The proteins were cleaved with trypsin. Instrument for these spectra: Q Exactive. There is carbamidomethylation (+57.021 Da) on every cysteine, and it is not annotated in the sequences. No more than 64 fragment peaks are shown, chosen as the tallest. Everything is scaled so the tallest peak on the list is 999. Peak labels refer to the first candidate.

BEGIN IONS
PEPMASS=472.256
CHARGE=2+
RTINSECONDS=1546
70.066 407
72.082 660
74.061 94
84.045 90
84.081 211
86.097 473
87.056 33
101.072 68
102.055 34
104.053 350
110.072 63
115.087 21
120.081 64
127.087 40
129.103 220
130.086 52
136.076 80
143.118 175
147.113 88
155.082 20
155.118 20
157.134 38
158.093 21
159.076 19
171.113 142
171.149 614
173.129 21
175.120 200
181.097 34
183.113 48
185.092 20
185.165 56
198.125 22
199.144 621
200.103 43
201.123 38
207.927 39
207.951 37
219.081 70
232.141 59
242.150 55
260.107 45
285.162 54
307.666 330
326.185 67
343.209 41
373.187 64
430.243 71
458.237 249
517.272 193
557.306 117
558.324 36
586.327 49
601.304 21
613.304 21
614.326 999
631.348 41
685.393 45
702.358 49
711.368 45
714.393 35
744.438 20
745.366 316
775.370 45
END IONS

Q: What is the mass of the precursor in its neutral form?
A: 942.497 Da, from (m/z − 1.00728) × 2.

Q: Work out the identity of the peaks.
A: 70.066 (imm P); 72.082 (imm V); 104.053 (imm M); 158.093 (y1-NH3); 171.149 (a2); 175.120 (y1); 185.092 (internal PS); 199.144 (b2); 307.666 (y6²⁺); 326.185 (y3-NH3); 343.209 (y3); 373.187 (y7²⁺); 430.243 (y4); 517.272 (y5); 601.304 (b6); 614.326 (y6); 745.366 (y7)

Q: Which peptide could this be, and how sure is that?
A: VVMPSSPAR (99%)

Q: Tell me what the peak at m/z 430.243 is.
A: m/z 430.243 represents y4, namely the last 4 residues (SPAR), charge 1+.

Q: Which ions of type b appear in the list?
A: b2 and b6.